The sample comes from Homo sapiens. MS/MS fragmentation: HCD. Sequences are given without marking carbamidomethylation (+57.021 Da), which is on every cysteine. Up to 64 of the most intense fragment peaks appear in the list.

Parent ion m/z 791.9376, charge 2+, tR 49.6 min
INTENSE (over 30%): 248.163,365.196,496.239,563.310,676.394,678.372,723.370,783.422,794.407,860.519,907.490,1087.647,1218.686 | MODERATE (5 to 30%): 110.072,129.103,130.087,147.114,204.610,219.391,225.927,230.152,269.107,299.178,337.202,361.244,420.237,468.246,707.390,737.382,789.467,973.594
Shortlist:
1. GLGHMNIALLSDLTK, probability 0.99
Precursor error: +3.7 ppm; Explained intensity: 88%
Ions assigned: 110.072 [immonium H], 129.103 [y1-H2O], 130.087 [y1-NH3], 147.114 [y1], 230.152 [y2-H2O], 248.163 [y2], 269.107 [int. HM], 337.202 [a4], 361.244 [y3], 365.196 [b4], 468.246 [a5], 496.239 [b5], 563.310 [y5], 676.394 [y6], 678.372 [y12++], 723.370 [b7], 783.422 [p-NH3++], 794.407 [b8], 860.519 [y8], 907.490 [b9], 973.594 [y9], 1087.647 [y10], 1218.686 [y11]